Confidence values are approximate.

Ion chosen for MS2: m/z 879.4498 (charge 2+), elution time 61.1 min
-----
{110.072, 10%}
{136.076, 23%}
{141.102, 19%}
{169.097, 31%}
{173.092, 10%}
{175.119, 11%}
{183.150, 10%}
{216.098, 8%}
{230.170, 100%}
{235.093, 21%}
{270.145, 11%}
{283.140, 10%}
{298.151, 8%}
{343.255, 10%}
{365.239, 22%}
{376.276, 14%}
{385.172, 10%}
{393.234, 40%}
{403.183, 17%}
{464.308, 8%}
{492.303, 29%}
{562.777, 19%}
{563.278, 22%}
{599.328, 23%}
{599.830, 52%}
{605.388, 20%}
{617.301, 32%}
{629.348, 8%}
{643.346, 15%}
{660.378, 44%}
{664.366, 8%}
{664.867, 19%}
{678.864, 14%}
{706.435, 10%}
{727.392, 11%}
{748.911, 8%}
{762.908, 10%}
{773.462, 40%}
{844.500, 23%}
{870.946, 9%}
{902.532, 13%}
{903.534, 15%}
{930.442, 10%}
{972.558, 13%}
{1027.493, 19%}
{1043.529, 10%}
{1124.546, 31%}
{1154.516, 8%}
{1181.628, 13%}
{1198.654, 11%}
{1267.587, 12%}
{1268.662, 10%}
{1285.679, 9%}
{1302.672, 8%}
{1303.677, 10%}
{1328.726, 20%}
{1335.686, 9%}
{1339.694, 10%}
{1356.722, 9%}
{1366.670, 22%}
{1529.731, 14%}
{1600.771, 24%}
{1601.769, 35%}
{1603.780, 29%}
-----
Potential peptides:
1. (tmt)-YVLTGRYDSAPATD (0.99)
Modifications: a TMT 6/10/11-plex tag on the N-terminus
Formula: C75[13C]4H121N18[15N]O26
Calculated mass: 1756.8835 Da
Intensity explained: 30%
Protein: Streptavidin (P22629)
Protein's organism: Streptomyces avidinii
Neutral mass: 1756.885 Da
Cleavage: one end was not made by the enzyme
Annotated peaks: cleaved tag (230.170), b1 (393.234), b2 (492.303), imm(Y) (136.076), b8^2 (599.328), a1 (365.239), y2 (235.093), b3 (605.388), y4 (403.183), b6-NH3 (902.532), int PAT (270.145), y4-H2O (385.172), b4 (706.435), a2 (464.308)

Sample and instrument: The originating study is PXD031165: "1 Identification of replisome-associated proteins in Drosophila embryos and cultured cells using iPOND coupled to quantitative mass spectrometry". Organism(s): Drosophila melanogaster. Sample details: extract: iPOND streptavidin pull-down of EdU-labelled nascent chromatin; multiplexed conditions: EdU pulse and thymidine chase replicates. The sample was digested using trypsin. Fragmented by HCD.